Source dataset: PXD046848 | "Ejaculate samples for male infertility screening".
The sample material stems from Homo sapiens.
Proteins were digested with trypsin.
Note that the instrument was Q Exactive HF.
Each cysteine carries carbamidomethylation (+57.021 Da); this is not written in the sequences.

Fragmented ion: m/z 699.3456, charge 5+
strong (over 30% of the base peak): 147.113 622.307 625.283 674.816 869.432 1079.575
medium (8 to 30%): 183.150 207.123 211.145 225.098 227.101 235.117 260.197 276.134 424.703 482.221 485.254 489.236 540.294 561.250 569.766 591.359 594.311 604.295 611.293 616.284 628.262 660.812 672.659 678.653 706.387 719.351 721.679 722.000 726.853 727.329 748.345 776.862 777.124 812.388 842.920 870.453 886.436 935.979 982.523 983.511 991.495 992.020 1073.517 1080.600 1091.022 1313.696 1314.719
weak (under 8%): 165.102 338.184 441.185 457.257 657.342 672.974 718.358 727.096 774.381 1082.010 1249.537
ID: HSLFHPEDTGQVFQ[Ammonia-loss]VSH[Oxidation]SFPHPLYDMSLLK (prob. 75%)
Assigned peaks:
147.11 y1
183.15 int(PL-CO)
207.12 int(HP-CO)
211.15 int(PL)
225.10 b2
227.10 int(PE)
235.12 int(HP)
260.20 y2
338.18 b3
424.70 b7++
457.26 a4
482.22 b8++
485.25 b4
489.24 int(PLYD)
540.29 y9++
561.25 b10++
591.36 y5
594.31 a5
604.30 b5-H2O
616.28 b11-H2O++
622.31 b5
625.28 b11++
657.34 y11++
674.82 b12++
706.39 y6
719.35 b6
727.33 b19+++
748.35 b13++
869.43 y7
982.52 y8
1079.58 y9
1249.54 b11
1313.70 y11